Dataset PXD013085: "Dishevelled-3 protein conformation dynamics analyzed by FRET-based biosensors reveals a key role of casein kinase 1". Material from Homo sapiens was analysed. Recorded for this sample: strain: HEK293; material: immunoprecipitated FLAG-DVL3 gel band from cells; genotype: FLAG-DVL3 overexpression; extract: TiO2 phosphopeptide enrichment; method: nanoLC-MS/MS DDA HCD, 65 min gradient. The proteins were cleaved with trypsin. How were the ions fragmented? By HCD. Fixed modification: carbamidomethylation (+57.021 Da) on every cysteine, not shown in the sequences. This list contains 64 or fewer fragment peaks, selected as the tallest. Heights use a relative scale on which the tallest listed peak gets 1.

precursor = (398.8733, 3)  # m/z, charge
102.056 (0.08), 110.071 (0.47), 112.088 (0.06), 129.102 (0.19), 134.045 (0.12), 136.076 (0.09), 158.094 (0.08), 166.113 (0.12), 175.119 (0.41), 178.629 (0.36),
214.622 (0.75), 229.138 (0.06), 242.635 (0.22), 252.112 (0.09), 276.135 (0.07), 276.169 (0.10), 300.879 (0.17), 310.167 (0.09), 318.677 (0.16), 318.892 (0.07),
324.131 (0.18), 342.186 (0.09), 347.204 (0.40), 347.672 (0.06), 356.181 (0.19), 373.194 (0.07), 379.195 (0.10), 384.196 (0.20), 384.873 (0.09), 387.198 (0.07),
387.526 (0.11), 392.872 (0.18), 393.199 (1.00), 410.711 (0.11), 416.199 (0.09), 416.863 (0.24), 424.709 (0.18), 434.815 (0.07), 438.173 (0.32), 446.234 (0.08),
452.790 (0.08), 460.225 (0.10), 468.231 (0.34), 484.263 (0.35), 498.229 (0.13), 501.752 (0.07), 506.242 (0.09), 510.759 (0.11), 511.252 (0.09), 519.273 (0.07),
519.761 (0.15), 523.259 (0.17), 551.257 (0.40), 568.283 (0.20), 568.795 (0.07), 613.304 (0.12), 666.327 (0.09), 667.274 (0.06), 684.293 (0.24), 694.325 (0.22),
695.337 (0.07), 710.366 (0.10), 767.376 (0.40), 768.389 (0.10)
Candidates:
- RRDGPEHATR, 0.99
Molecular formula: C47H79N21O16
Mass error: -2.8 ppm
Organism: Homo sapiens
Observed mass: 1193.598 Da
Order not shown by the fragments: R2-D3
Fragment annotation:
102.056 (0.08) Imm-E, 110.071 (0.47) Imm-H, 112.088 (0.06) Imm-R-NH3, 129.102 (0.19) ?, 134.045 (0.12) ?, 136.076 (0.09) ?, 158.094 (0.08) y1-NH3, 166.113 (0.12) ?, 175.119 (0.41) y1, 178.629 (0.36) ?,
214.622 (0.75) b3 2+, 229.138 (0.06) ?, 242.635 (0.22) y4 2+, 252.112 (0.09) ?, 276.135 (0.07) ?, 276.169 (0.10) y2, 300.879 (0.17) ?, 310.167 (0.09) ?, 318.677 (0.16) ?, 318.892 (0.07) ?,
324.131 (0.18) ?, 342.186 (0.09) ?, 347.204 (0.40) y3, 347.672 (0.06) b6-NH3 2+, 356.181 (0.19) b6 2+, 373.194 (0.07) ?, 379.195 (0.10) ?, 384.196 (0.20) y7 2+, 384.873 (0.09) ?, 387.198 (0.07) ?,
387.526 (0.11) ?, 392.872 (0.18) parent-H2O 3+, 393.199 (1.00) parent-NH3 3+, 410.711 (0.11) ?, 416.199 (0.09) b7-NH3 2+, 416.863 (0.24) ?, 424.709 (0.18) b7 2+, 434.815 (0.07) ?, 438.173 (0.32) ?, 446.234 (0.08) ?,
452.790 (0.08) ?, 460.225 (0.10) b8 2+, 468.231 (0.34) b4-NH3, 484.263 (0.35) y4, 498.229 (0.13) ?, 501.752 (0.07) b9-H2O 2+, 506.242 (0.09) ?, 510.759 (0.11) b9 2+, 511.252 (0.09) y9-NH3 2+, 519.273 (0.07) ?,
519.761 (0.15) y9 2+, 523.259 (0.17) ?, 551.257 (0.40) ?, 568.283 (0.20) ?, 568.795 (0.07) ?, 613.304 (0.12) y5, 666.327 (0.09) ?, 667.274 (0.06) ?, 684.293 (0.24) ?, 694.325 (0.22) b6-NH3,
695.337 (0.07) ?, 710.366 (0.10) y6, 767.376 (0.40) y7, 768.389 (0.10) ?